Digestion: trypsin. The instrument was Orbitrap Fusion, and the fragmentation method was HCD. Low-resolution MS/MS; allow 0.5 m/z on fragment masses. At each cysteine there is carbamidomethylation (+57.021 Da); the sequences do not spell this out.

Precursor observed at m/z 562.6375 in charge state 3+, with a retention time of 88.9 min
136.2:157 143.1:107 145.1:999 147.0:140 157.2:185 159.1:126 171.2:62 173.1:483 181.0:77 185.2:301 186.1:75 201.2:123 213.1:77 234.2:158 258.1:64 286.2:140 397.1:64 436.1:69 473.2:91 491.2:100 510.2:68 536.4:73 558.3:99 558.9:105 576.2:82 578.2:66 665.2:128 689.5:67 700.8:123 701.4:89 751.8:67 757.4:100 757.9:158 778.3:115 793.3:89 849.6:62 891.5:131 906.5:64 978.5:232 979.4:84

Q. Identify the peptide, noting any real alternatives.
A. TALATLHSLLSSQESK
Probability correct: 0.99

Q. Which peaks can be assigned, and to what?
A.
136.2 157 ?
143.1 107 ?
145.1 999 a2
147.0 140 y1
157.2 185 ?
159.1 126 ?
171.2 62 ?
173.1 483 b2
181.0 77 ?
185.2 301 ?
186.1 75 ?
201.2 123 ?
213.1 77 ?
234.2 158 y2
258.1 64 a3
286.2 140 b3
397.1 64 ?
436.1 69 ?
473.2 91 y4-H2O
491.2 100 y4
510.2 68 ?
536.4 73 ?
558.3 99 y10^2
558.9 105 ?
576.2 82 ?
578.2 66 y5
665.2 128 y6
689.5 67 ?
700.8 123 y13^2
701.4 89 ?
751.8 67 ?
757.4 100 ?
757.9 158 y14^2
778.3 115 y7
793.3 89 y15^2
849.6 62 ?
891.5 131 y8
906.5 64 ?
978.5 232 y9
979.4 84 y9 iso1